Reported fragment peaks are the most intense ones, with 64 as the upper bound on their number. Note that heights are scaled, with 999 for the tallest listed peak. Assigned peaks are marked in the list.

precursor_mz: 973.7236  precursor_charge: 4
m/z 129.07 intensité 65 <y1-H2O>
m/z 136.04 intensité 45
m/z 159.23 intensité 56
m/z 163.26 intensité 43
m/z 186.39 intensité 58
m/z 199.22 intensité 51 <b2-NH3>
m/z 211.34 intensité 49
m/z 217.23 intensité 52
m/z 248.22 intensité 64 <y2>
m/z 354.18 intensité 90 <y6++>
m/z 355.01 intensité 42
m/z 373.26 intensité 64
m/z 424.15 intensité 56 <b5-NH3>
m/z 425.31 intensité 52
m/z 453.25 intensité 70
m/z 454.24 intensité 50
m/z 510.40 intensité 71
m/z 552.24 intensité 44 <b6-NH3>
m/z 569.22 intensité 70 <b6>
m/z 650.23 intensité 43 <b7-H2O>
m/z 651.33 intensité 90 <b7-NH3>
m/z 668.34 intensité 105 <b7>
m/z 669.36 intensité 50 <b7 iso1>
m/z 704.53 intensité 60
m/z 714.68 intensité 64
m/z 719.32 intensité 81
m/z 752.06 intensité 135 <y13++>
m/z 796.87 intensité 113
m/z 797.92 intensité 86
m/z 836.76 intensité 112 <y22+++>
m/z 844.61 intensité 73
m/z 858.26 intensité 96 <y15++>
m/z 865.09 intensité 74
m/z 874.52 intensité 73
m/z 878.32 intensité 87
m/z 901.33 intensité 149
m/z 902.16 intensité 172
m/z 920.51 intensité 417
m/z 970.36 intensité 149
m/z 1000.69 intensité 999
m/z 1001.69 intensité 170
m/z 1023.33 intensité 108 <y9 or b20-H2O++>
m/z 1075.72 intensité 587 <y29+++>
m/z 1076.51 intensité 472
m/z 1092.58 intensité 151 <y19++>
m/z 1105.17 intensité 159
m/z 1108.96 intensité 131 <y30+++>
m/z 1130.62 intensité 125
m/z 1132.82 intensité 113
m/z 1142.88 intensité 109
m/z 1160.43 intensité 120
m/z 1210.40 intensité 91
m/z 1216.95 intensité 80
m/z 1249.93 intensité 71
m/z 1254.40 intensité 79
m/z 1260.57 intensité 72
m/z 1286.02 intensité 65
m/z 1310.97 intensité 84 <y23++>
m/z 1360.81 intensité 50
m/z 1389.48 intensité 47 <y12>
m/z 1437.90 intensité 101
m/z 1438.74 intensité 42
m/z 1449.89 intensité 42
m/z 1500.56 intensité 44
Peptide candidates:
1. QSPGAQVPEPPSPLPLLPKEDPDIHDNNSDNDMVTK (confidence 90%)
PTMs: none
Molecular formula: C167H263N45O60S
Theoretical neutral mass: 3890.8633 Da
Bond coverage: 10 of 35
Protein match: Zinc finger BED domain-containing protein 3 (Zbed3, Q9D0L1)
Location: 190-225
Order not fixed by the main ion series: Q1-Q6, P8-P13, P15-L17, P18-D21, P22-D23, H25-D30, N31-V34, T35-K36

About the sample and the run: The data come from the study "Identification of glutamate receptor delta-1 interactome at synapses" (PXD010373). Source organism: Mus musculus. Conditions of this sample: strain: Swiss; material: brain synaptic membrane fraction; time: postnatal day 15; extract: immunoprecipitation, on-bead tryptic digest. The peptides come from proteins digested with trypsin. Spectra were recorded on Orbitrap Fusion Lumos using HCD fragmentation. Fragment tolerance: 0.5 m/z.